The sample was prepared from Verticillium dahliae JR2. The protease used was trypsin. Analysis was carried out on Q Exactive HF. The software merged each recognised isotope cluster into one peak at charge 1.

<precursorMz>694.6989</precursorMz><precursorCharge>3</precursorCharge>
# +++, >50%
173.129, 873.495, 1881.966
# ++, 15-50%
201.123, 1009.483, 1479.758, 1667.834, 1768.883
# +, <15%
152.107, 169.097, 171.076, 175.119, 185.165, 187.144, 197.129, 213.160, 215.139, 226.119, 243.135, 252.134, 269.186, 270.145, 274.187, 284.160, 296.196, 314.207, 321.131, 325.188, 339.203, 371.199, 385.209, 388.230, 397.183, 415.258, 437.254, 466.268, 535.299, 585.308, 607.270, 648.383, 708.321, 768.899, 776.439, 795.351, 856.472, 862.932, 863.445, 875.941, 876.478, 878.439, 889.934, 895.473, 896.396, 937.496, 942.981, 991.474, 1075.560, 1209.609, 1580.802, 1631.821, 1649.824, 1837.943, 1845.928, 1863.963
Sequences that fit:
  TVLTSTPATLSDPQIFNVR with a sodium ion in place of a proton (+21.982 Da) (unlocalised) (90%)
Fragment assignments:
169.097  internal PA
173.129  a2
175.119  y1
185.165  internal VL-CO
187.144  internal LT-CO
197.129  internal LT-H2O
201.123  b2
213.160  internal VL
215.139  internal LT
226.119  internal PQ
252.134  internal TPA-H2O
270.145  internal TPA
274.187  y2
296.196  b3-H2O
314.207  b3
339.203  internal PQI
388.230  y3
415.258  b4
437.254  y7²⁺
535.299  y4
607.270  internal PATLSD(+21.98)
648.383  y5
776.439  y6
856.472  y7-NH3
873.495  y7
875.941  y16-H2O²⁺
1479.758  y13
1580.802  y14
1649.824  y15-H2O
1667.834  y15
1768.883  y16
1863.963  y17-H2O
1881.966  y17